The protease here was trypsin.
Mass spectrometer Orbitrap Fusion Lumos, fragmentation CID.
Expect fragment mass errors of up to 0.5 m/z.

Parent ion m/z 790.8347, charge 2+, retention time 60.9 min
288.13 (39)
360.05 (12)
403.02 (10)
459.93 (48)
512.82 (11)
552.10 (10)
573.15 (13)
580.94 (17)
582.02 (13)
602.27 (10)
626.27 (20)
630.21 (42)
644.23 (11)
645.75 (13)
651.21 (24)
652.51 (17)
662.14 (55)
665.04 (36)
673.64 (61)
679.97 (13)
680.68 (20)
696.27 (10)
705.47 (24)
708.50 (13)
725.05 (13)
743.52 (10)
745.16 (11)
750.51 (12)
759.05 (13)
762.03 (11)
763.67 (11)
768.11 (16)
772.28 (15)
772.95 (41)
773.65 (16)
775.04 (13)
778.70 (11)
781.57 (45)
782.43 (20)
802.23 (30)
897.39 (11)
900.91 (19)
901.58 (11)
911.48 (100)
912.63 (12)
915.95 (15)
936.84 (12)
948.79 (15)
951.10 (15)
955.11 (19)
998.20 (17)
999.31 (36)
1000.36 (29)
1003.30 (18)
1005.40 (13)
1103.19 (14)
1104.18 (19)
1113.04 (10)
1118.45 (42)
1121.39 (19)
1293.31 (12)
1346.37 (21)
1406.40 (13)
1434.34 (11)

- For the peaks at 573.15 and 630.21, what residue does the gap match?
  Between the peaks lies a gap of 57.06, matching glycine (G), for which the residue mass is 57.02.

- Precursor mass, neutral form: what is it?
  First m/z − 1.00728, then × 2: 1579.655 Da.

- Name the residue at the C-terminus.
  Arginine [R].

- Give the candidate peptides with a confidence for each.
  SFC(+125.05)DSNGDGIGDIR (99%)

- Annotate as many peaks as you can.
  288.13: y(2)+
403.02: y(3)+
459.93: y(4)+
573.15: y(5)+
630.21: y(6)+
665.04: b(5)+
673.64: y(12)++
745.16: y(7)+
762.03: b(6)-NH3+
781.57: p-H2O++
802.23: y(8)+
951.10: b(8)+
1003.30: y(10)+
1103.19: b(10)-H2O+
1104.18: b(10)-NH3+
1118.45: y(11)+
1121.39: b(10)+
1293.31: b(12)+
1346.37: y(12)+
1406.40: b(13)+